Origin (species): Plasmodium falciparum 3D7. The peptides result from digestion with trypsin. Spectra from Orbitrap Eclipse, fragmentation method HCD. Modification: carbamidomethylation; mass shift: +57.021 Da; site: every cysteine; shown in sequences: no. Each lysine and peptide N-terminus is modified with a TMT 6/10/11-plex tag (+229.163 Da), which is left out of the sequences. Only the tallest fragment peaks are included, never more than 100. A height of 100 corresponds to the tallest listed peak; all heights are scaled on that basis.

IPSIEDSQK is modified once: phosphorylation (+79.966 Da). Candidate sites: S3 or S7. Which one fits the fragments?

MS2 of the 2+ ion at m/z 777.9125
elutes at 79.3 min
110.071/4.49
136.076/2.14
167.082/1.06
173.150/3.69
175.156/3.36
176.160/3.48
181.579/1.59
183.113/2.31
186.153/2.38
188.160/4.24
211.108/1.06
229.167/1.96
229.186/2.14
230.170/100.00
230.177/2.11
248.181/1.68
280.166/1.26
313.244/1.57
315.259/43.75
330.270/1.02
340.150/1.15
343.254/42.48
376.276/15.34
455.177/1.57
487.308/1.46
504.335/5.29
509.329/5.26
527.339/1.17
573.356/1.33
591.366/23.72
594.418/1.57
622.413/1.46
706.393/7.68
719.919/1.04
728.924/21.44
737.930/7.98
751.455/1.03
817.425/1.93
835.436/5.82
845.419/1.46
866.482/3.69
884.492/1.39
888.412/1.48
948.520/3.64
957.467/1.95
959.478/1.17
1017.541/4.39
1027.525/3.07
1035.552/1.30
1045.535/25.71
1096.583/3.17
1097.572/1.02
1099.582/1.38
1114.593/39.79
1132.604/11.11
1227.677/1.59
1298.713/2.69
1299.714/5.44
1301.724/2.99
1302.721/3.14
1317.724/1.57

When tested against y3 at 591.366, y4 at 706.393 and y5 at 835.436, the placement at S3 holds and the placement at S7 does not. IPS[Phospho]IEDSQK, with S3 as the site.

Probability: 99%
Assignments: 230.170 cleaved tag, 315.259 a1, 343.254 b1, 376.276 y1, 487.308 y2-17, 504.335 y2, 509.329 b3-98, 573.356 y3-18, 591.366 y3, 622.413 b4-98, 706.393 y4, 728.924 precursor-98(2+), 751.455 b5-98, 817.425 y5-18, 835.436 y5, 866.482 b6-98, 948.520 y6, 1017.541 y7-98, 1114.593 y8-98